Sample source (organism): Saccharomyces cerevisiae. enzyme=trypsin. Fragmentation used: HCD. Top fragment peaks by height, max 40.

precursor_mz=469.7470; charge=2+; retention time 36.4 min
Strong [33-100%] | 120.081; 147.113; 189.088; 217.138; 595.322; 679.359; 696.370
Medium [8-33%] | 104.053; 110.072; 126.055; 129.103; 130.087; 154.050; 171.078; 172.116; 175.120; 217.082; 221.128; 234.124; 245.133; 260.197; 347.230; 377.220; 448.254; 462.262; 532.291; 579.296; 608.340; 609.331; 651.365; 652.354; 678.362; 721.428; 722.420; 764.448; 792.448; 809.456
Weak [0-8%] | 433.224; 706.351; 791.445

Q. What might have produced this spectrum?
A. (ac)-SSFIDSIK
Probability correct: 0.99
Other possibilities: nothing close

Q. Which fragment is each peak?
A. 120.081 is Imm-F, 189.088 is a2+, 147.113 is y1+, 217.082 is b2+, 130.087 is y1-NH3+, 129.103 is y1-H2O+, 809.456 is y7+, 260.197 is y2+, 722.420 is y6+, 347.230 is y3+, 462.262 is y4+, 791.445 is y7-H2O+